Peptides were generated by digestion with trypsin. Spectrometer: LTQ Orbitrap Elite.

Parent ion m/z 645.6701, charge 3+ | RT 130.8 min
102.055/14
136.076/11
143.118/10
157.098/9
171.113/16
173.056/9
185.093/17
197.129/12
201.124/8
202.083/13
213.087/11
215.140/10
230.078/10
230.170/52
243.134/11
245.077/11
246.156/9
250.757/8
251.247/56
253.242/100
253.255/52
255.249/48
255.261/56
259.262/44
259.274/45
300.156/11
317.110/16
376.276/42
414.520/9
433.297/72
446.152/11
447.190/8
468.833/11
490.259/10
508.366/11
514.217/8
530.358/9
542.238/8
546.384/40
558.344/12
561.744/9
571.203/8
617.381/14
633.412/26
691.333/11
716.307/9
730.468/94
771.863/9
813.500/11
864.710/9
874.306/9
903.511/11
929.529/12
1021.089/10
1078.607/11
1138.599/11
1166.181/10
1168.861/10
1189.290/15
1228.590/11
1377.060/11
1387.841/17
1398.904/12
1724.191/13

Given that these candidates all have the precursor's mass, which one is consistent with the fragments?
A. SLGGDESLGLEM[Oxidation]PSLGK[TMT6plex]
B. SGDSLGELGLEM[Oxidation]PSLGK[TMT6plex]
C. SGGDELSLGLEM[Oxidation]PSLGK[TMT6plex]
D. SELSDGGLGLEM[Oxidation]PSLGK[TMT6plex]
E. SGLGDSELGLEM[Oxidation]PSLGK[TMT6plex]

SGGDELSLGLEM[Oxidation]PSLGK[TMT6plex], listed as C.

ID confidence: secure, 99%
Annotation: 102.055 (imm(E)) | 202.083 (b3) | 230.078 (internal GGD) | 230.170 (tag ion) | 300.156 (internal GLE) | 317.110 (b4) | 376.276 (y1) | 433.297 (y2) | 446.152 (b5) | 447.190 (internal GLEM[Oxidation]) | 546.384 (y3) | 633.412 (y4) | 730.468 (y5) | 813.500 (y6-CH4SO)